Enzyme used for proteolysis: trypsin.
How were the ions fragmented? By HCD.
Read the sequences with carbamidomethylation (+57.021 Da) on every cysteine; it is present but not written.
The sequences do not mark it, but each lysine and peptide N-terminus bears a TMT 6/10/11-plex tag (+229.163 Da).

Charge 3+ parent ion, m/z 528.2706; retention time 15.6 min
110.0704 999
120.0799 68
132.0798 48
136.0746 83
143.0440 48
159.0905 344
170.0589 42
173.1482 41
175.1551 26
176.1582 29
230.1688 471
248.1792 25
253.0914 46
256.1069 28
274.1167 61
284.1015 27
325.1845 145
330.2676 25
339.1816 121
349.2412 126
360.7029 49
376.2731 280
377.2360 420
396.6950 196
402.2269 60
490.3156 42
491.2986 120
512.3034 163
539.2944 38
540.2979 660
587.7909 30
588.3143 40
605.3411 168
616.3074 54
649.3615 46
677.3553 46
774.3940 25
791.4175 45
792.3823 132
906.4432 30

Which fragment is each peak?
y1+ +K (376.2731), y2+ +D (491.2986), y3+ +N (605.3411), y4+ +W (791.4175), y5+ +D (906.4432), b1+ +F (377.2360), b2+ +Y (540.2979), b3+ +H (677.3553), b3++ (339.1816), b4+ +D (792.3823), b4++ (396.6950), y3-NH3+ (588.3143), y4-NH3+ (774.3940), a1+ (349.2412), a2+ (512.3034), a3+ (649.3615), internal HD (253.0914), immonium H (110.0704), immonium F (120.0799), immonium Y (136.0746), immonium W (159.0905), whole tag (230.1688)

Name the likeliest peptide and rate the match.
- FYHDWNDK (99%)

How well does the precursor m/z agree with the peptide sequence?
The calculated m/z equals 528.2733; accordingly, the error equals -5.2 ppm.

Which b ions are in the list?
b1, b2, b3 and b4.